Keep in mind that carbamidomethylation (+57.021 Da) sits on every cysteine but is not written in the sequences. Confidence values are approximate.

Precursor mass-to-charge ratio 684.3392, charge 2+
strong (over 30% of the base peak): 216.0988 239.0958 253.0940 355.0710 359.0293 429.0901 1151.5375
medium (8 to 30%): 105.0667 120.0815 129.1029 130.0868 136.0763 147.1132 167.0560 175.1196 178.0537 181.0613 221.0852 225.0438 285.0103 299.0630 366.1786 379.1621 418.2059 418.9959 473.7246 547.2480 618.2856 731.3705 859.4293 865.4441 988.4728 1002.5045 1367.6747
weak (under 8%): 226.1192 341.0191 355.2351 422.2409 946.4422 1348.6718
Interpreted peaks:
- y_1 +K, 147.1132
- y_3 +FQ, 422.2409
- y_7, 865.4441
- y_8 +H, 1002.5045
- b_2 +DH, 253.0940
- b_3 +L, 366.1786
- b_8, 946.4422
- b_8 2+, 473.7246
- y_1-H2O, 129.1029
- y_1-NH3, 130.0868
- prec, 1367.6747
- imm F, 120.0815
Candidate: DHLHTLNDFQK
Confidence: very strong
Modified residues: none | Formula: C60H90N18O19 | Calculated mass: 1366.6630 Da | Error: +0.6 ppm | Intensity explained: 22% | Cleavages seen: 5 of 10 | Neutral mass: 1366.664 Da | Order not shown by the fragments: D1-H2, T5-D8, F9-Q10

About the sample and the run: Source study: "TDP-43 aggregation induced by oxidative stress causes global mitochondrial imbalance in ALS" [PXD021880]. Species sampled: Mus musculus. Cleaved with trypsin. The experiment used Q Exactive HF as its mass spectrometer. Fragment m/z values are singly charged equivalents where a charge could be assigned, and as recorded otherwise.